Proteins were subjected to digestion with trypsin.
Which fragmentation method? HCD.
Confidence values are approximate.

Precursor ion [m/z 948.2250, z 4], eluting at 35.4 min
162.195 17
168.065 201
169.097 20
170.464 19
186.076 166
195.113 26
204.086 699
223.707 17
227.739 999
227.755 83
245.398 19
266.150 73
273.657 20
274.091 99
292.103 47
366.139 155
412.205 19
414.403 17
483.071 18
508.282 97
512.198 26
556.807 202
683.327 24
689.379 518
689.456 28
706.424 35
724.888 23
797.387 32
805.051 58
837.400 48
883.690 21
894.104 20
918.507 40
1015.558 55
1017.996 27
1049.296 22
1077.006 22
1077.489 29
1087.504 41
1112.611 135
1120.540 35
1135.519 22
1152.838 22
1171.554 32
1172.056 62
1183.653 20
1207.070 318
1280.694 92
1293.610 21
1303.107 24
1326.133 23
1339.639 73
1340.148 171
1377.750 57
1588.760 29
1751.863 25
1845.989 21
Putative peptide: GGGGGGGTKPAPPEPDYRPPAPC[Carbamidomethyl]PAAPPAPPPDILAAYR (prob. 0.90)
Mods: carbamidomethylation on C23 | Mass error: -0.6 ppm | Cleavages seen: 11 of 38 | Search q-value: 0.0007 | Neutral mass: 3788.871 Da
Peak labels:
mz,ion
706.424,y6
918.507,y8 +PD
1015.558,y9 +P
508.282,y9^2
1112.611,y10 +P
556.807,y10^2
1183.653,y11 +A
1280.694,y12 +P
1377.750,y13 +P
689.379,y13^2
724.888,y14^2 +A
797.387,b11
1120.540,b14 +PPE
1087.504,b23^2
1171.554,b25^2 +PA
1207.070,b26^2 +A
805.051,b26^3
837.400,b27^3 +P
1339.639,b29^2 +PA
266.150,internal PAP
1172.056,b25^2+i
1340.148,b29^2+i